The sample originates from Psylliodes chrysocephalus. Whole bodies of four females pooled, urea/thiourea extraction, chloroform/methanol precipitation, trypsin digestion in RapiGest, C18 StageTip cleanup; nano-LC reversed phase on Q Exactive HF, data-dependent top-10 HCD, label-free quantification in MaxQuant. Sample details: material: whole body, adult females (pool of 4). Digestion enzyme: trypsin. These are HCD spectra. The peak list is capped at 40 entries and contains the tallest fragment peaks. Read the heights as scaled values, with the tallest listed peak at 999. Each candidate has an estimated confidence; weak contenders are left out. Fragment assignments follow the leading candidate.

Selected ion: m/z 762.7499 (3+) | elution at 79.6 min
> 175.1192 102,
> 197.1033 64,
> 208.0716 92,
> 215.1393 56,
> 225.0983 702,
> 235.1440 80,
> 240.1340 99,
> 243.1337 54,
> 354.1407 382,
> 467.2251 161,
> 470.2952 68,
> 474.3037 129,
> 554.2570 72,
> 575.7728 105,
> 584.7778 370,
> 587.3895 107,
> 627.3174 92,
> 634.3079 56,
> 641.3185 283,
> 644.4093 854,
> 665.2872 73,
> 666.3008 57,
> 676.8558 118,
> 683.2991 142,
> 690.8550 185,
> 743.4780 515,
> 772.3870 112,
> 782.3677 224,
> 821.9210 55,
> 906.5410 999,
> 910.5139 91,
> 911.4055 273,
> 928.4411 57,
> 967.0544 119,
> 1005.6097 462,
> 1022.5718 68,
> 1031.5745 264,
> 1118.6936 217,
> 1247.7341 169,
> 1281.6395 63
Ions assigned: y8 = 906.54 | y6 = 644.41 | b2 = 225.10 | y7 = 743.48 | y9 = 1005.61 | b3 = 354.14 | b10^2+ = 584.78 | b11^2+ = 641.32 | b8 = 911.41 | y18^2+ = 1031.57 | b7 = 782.37 | y10 = 1118.69 | b12^2+ = 690.86 | y11 = 1247.73 | b4 = 467.23 | b6 = 683.30 | y4 = 474.30 | y17^2+ = 967.05 | b13^2+ = 772.39 | y5 = 587.39 | b10-H2O^2+ = 575.77 | y1 = 175.12 | y16^2+ = 910.51 | b6-H2O = 665.29 | b5 = 554.26 | y18-H2O^2+ = 1022.57 | int KELV = 470.30 | a2 = 197.10 | b11 = 1281.64 | int EL-CO = 215.14 | b14^2+ = 821.92 | int EL = 243.13
Possible peptides:
1. SHELSEVEKELVYVGLSLVR, 99%
PTMs: none | Calculated mass: 2285.2267 Da | Cleavages seen: 16 of 19 | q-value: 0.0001 | Source protein: Apolipophorin (PSYICH_LOCUS3168, A0A9P0CET2) | Residues: 378-397 | Species: Psylliodes chrysocephalus | Neutral mass: 2285.228 Da | Order not fixed by the main ion series: S1-H2, S17-V19